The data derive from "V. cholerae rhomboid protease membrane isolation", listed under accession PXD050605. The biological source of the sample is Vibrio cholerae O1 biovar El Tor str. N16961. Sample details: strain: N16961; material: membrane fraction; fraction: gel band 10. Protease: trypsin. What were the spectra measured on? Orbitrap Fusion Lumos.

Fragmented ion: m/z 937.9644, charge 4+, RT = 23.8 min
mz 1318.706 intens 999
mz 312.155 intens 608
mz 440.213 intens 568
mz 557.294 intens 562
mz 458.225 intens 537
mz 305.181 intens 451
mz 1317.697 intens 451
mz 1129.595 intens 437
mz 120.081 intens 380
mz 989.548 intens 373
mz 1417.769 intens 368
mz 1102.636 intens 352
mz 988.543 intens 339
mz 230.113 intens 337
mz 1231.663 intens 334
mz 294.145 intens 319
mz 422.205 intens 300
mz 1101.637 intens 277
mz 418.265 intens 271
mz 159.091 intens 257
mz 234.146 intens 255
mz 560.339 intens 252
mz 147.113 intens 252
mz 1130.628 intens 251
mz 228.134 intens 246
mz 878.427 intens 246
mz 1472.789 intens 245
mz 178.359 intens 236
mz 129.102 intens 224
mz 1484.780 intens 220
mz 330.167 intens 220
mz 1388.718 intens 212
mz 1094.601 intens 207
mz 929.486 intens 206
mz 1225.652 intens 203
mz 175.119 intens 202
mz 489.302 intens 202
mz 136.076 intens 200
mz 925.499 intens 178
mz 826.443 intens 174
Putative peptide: VNQEMTGASLGLLNWNTGNTYGANLGFVNLTHDVK, 60%
Precursor neutral mass: 3747.828 Da
Peak identities: y1 +K at 147.11; y7 at 826.44; y8 +V at 925.50; y10 +GF at 1129.60; y14 at 1484.78; y1-18 at 129.10; y11-17 at 1225.65; imm(F) at 120.08; imm(Y) at 136.08; imm(W) at 159.09